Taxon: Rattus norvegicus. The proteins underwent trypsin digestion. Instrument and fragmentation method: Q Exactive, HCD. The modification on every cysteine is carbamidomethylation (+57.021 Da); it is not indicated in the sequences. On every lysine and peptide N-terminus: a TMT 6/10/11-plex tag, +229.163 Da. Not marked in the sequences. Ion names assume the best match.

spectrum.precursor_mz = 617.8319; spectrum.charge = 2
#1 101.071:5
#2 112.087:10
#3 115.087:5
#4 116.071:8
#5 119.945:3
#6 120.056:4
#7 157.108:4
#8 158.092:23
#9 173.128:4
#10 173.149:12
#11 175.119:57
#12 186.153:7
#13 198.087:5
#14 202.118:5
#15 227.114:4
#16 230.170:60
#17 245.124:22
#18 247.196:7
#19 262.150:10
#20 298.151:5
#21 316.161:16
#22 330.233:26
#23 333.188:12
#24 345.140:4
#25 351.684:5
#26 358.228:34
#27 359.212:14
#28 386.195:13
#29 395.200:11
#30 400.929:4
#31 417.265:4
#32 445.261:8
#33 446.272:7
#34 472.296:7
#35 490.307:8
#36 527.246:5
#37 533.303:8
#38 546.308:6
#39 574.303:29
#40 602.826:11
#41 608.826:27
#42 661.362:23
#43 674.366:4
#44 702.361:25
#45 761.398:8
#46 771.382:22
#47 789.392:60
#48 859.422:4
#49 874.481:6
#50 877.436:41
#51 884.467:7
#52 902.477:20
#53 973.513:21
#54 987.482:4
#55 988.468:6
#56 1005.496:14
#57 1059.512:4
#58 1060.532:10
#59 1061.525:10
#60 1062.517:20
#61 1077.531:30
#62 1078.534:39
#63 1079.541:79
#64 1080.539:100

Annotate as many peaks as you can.
101.071  imm. Q
112.087  imm. R-NH3
157.108  y1-H2O
158.092  y1-NH3
175.119  y1
230.170  tag ion
245.124  y2-NH3
262.150  y2
316.161  y3-NH3
330.233  a1
333.188  y3
345.140  SEQ internal
358.228  b1
417.265  a2
445.261  b2
446.272  y4
533.303  y5
546.308  a3
574.303  b3
608.826  prec-H2O^2+
661.362  y6
674.366  a4
702.361  b4
761.398  a5
771.382  b5-H2O
789.392  b5
859.422  y8-H2O
874.481  a6
877.436  y8
884.467  b6-H2O
902.477  b6
973.513  b7

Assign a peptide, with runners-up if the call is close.
QSEQSIASR (prob. 99%)

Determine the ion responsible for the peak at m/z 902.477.
Ion: b6. m/z: 902.477. Corresponds to the first 6 residues (QSEQSI), charge 1+.